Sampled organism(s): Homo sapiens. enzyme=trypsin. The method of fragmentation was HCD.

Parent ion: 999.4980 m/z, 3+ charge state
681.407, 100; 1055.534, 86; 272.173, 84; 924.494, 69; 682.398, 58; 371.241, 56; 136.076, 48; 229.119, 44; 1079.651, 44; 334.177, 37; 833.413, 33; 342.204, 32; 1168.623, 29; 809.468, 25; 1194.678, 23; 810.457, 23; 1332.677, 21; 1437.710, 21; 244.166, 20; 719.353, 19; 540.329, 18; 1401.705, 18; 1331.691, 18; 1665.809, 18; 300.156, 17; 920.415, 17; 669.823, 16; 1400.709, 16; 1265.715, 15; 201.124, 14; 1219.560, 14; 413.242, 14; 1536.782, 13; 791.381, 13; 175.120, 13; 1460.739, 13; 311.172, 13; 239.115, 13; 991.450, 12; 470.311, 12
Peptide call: AVYLGELPHDQDVVEYIMN[Deamidated]QPNVVPR - 0.70; AVYLGELPHDQDVVEYIMNQ[Deamidated]PNVVPR - 0.20; AVYLGELPHDQDVVEYIMNQPN[Deamidated]VVPR - 0.05
Peak labels for the leading candidate: 175.120 (y1) | 272.173 (y2) | 371.241 (y3) | 470.311 (y4) | 681.407 (y6) | 809.468 (y7) | 924.494 (y8) | 1055.534 (y9) | 1168.623 (y10) | 1331.691 (y11) | 1460.739 (y12) | 334.177 (b3) | 669.823 (b12^2) | 1437.710 (b13) | 719.353 (b13^2) | 1536.782 (b14) | 1665.809 (b15) | 833.413 (b15^2) | 201.124 (internal VE-CO) | 229.119 (internal VE) | 300.156 (internal LGE) | 311.172 (internal PNV) | 413.242 (internal LGEL) | 136.076 (immonium Y)